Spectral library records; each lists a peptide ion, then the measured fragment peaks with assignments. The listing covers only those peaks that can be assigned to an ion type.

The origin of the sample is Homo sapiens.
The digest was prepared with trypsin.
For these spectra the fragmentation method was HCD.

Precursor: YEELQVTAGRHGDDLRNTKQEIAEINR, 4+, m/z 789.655
102.06 5 immonium E
110.07 2 immonium H
136.08 71 immonium Y
175.12 10 y1
242.15 3 int. LQ
259.09 5 int. EE
265.12 59 a2
293.11 62 b2
353.18 4 int. ELQ-H2O
371.19 3 int. ELQ
402.25 5 y3
422.16 42 b3
507.24 3 a4
531.29 2 y4
535.24 8 b4
602.33 12 y5
663.30 4 b5
715.41 6 y6
741.38 9 y19+++
765.07 9 y20+++
792.94 65 y13++
798.75 44 y21+++
831.77 62 y22+++
844.45 4 y7
850.46 18 y14++
852.10 2 b22+++
874.46 77 y23+++
912.15 57 y24+++
936.48 4 y16++
955.16 100 y25+++
972.51 2 y8
998.18 35 y26+++
1005.02 6 y17++
1092.54 4 b19++
How sure: 99%